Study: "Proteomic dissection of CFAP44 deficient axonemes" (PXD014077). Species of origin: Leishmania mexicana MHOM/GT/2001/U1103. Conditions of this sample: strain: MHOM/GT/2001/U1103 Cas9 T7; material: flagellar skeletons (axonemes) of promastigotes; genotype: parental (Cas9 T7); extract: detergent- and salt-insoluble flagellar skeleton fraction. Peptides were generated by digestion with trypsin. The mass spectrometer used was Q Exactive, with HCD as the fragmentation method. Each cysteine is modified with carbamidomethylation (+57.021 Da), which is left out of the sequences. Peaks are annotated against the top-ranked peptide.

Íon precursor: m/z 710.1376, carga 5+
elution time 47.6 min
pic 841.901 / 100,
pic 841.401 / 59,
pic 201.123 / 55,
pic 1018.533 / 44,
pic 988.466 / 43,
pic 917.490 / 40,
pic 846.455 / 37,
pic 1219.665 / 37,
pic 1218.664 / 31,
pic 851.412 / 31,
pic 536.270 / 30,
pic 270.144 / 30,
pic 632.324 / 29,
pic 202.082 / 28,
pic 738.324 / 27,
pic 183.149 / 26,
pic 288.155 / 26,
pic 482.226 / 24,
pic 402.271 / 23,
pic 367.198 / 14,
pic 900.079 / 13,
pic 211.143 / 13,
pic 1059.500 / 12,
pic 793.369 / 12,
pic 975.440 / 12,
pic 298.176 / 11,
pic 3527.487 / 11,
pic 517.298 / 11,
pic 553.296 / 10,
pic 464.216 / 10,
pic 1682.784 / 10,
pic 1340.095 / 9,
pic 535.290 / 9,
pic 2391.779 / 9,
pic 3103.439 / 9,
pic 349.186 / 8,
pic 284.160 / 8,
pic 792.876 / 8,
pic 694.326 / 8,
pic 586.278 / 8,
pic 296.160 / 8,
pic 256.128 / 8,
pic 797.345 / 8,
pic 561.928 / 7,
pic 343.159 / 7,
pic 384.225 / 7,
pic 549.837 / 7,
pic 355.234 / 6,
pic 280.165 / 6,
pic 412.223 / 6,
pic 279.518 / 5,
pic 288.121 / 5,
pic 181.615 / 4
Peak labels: y14++ 13C at 841.901, y14++ at 841.401, y8 at 988.466, b9 at 851.412, y4 at 536.270, int(PTA) at 270.144, b2 at 202.082, y6 at 738.324, int(LSS) at 288.155, b5-NH3 at 482.226, int(APPT) at 367.198, y9 at 1059.500, int(PLS) at 298.176, int(PLSSPA) at 553.296, b26-NH3++ at 1340.095, y13++ at 792.876, int(PPYQHA) at 694.326, b6 at 586.278, int(PPT) at 296.160, int(SPA) at 256.128, int(SSPA) at 343.159, a4 at 384.225, int(PLS-H2O) at 280.165, b4 at 412.223
Likeliest peptide: SNPLSSPAPPTADATSYAHPPYQHAHLSDMVMR (fairly high)
Chemical formula: C154H232N44O49S2
Mass error: +1.7 ppm
Explained intensity: 51%
Protein match: Uncharacterized protein (LMXM_04_0690, E9AK52)
Position in protein: 143-175
Taxon: Leishmania mexicana
Observed mass: 3545.652 Da
Residues whose order the peaks leave open: S1-N2, P3-L4, P7-P9, P10-H19, P21-H24, H26-L27, S28-D29, M30-R33